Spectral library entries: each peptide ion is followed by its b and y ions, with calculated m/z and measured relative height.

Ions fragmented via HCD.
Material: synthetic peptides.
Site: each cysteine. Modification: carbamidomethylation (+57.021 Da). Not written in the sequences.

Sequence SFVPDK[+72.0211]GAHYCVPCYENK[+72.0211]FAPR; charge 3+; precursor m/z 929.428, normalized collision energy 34
[175.119, 31] y1
[235.108, 100] b2
[272.172, 19] y2
[334.176, 8] b3
[343.209, 20] y3
[490.277, 8] y4
[804.436, 13] y6
[933.479, 19] y7
[1096.542, 24] y8
[1178.528, 19] y18²⁺
[1256.573, 8] y9
[1276.589, 7] y20²⁺

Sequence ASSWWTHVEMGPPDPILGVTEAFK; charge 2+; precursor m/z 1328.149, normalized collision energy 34
[147.113, 18] y1
[294.181, 37] y2
[365.218, 29] y3
[494.261, 17] y4
[595.309, 32] y5
[694.377, 12] y6
[751.398, 42] y7
[864.483, 39] y8
[1074.619, 100] y10
[1286.699, 15] y12
[1383.752, 46] y13
[1440.773, 37] y14
[1571.814, 14] y15
[1700.856, 17] y16

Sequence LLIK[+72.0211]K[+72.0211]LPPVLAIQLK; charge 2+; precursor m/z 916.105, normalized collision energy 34
[147.113, 8] y1
[227.175, 24] b2
[260.197, 4] y2
[340.259, 5] b3
[388.255, 4] y3
[489.821, 3] y9²⁺
[501.340, 6] y4
[540.376, 13] b4
[572.377, 8] y5
[685.461, 6] y6
[740.492, 14] b5
[853.576, 4] b6
[881.582, 8] y8
[978.635, 100] y9
[1091.719, 20] y10
[1291.835, 11] y11
[1491.951, 3] y12